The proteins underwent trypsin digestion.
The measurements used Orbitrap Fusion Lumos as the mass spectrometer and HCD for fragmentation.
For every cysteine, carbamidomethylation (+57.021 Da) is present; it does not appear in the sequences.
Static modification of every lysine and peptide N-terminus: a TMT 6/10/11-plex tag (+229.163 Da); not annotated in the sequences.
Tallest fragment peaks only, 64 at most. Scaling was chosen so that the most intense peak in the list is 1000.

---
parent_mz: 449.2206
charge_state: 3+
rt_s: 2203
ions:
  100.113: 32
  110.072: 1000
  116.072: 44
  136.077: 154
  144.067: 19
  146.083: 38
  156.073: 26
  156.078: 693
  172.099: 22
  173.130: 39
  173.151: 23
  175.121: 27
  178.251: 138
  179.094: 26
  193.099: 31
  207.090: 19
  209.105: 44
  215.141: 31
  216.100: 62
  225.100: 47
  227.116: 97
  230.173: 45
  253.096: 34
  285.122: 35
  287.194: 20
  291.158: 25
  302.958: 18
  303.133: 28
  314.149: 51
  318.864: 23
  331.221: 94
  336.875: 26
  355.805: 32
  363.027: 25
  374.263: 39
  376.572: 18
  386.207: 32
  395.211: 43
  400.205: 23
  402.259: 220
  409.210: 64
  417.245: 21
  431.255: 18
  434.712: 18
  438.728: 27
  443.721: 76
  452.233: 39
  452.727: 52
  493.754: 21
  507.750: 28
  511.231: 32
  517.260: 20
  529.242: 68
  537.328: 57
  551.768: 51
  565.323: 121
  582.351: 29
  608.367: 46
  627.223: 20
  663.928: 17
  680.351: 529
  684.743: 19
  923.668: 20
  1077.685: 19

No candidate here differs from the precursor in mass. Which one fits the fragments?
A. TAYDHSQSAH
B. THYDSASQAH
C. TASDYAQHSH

Result: A, TAYDHSQSAH.

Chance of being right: 99%
Interpreted peaks:
imm H: 110.072
imm Y: 136.077
y1+: 156.078
internal HS-H2O: 207.090
y2-H2O+: 209.105
internal SQ: 216.100
internal HS: 225.100
y2+: 227.116
cleaved tag: 230.173
internal DH: 253.096
internal SQS-H2O: 285.122
internal SQS: 303.133
y3+: 314.149
b1+: 331.221
a2+: 374.263
b5-H2O++: 400.205
b2+: 402.259
b5++: 409.210
b6-H2O++: 443.721
b6++: 452.727
b7-H2O++: 507.750
y5-H2O+: 511.231
y5+: 529.242
a3+: 537.328
b3+: 565.323
b4+: 680.351